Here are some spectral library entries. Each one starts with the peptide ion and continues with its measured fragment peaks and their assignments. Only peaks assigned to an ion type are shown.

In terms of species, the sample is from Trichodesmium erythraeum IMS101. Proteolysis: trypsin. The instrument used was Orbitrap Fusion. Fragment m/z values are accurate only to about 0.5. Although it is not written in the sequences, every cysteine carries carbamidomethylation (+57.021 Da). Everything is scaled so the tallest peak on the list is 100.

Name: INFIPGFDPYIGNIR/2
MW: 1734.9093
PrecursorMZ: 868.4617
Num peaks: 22
175.3 2 y_1
211.3 3 b_2-NH3
228.2 50 b_2
347.3 2 a_3
375.3 28 b_3
376.2 4 b_3 iso1
459.3 4 y_4
572.4 2 y_5
625.4 1 b_6-NH3
735.5 2 y_6
815.5 4 y_7-NH3
816.5 1 y_7-NH3 iso1
832.5 100 y_7
833.5 36 y_7 iso1
947.5 3 y_8
948.5 1 y_8 iso1
1151.6 5 y_10
1152.6 2 y_10 iso1
1231.6 3 y_11-NH3
1232.6 1 y_11-NH3 iso1
1248.6 48 y_11
1249.6 28 y_11 iso1
Probability: 0.99

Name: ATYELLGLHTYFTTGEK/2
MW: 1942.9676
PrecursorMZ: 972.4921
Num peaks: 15
136.1 100 immonium Y
336.2 62 b_3
434.2 75 y_4
465.2 37 b_4
535.2 62 y_5
578.3 63 b_5
682.3 59 y_6
730.3 73 b_7-H2O
845.3 62 y_7
861.3 40 b_8
946.5 70 y_8
1083.4 93 y_9
1084.5 42 y_9 iso1
1253.5 100 y_11
1254.6 50 y_11 iso1
Probability: 0.99

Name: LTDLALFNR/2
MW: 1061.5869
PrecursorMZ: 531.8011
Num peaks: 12
175.1 100 y_1
187.1 38 a_2
215.1 40 b_2
272.1 30 y_2-NH3
330.1 61 b_3
514.2 30 b_5
522.7 32 precursor-H2O++
549.3 84 y_4
620.4 85 y_5
733.4 78 y_6
734.4 34 y_6 iso1
848.4 81 y_7
Probability: 0.99

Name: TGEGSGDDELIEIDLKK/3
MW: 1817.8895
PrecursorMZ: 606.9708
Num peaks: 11
147.1 26 y_1
159.1 100 b_2
260.2 31 a_3
388.2 24 y_3
432.1 24 b_5
471.2 27 b_6-H2O
503.3 35 y_4
616.4 44 y_5
745.4 83 y_6
746.4 51 y_6 iso1
858.5 74 y_7
Probability: 0.99